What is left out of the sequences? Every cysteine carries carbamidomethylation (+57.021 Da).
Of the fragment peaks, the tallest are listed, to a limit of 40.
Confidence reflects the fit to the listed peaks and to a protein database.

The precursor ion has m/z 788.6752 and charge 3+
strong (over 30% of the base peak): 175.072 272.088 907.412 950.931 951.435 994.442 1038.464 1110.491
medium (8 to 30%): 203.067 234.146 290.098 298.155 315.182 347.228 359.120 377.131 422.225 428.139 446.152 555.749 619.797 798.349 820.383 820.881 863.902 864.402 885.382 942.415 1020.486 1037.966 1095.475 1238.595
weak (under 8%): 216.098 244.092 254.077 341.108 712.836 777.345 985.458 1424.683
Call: SSDSSSSSSQWKPQSSSSDSTSK (almost certain, 99%)
Chemical formula: C92H146N28O45
Theoretical neutral mass: 2362.9997 Da
Share of listed intensity explained: 90%
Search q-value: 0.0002
Protein's organism: Ramazzottius varieornatus
Stretches of unproven order: S9-Q10, P13-Q14, S16-D19, S20-T21, S22-K23
Peak annotations: 234.146 y2, 422.225 y4, 798.349 y8, 885.382 y9, 1110.491 y11, 555.749 y11++, 1238.595 y12, 619.797 y12++, 712.836 y13++, 820.383 y15++, 863.902 y16++, 907.412 y17++, 950.931 y18++, 994.442 y19++, 1037.966 y20++, 1095.475 y21++, 175.072 b2, 290.098 b3, 377.131 b4, 942.415 y18-NH3++, 272.088 b3-H2O, 359.120 b4-H2O, 446.152 b5-H2O, 203.067 internal SD, 216.098 internal SQ, 315.182 internal WK, 820.881 y15++ M+1, 864.402 y16++ M+1, 951.435 y18++ M+1, 1038.464 y20++ M+1

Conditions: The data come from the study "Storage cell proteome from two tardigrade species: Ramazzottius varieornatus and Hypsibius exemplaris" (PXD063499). Species in the dataset: Ramazzottius varieornatus and Hypsibius exemplaris. Storage cells from 100 starved adults per replicate isolated in HBSS, filtered (35 µm), processed with iST kit (lysis, trypsin digestion); nanoLC C18 120 min gradient, Orbitrap Exploris 480 with FAIMS (CV -45/-60), DDA HCD. The sample: material: storage cells; treatment: starved 48 h. The protein sample was treated with trypsin for digestion. The instrument in this experiment was Orbitrap Exploris 480; ions were fragmented by HCD.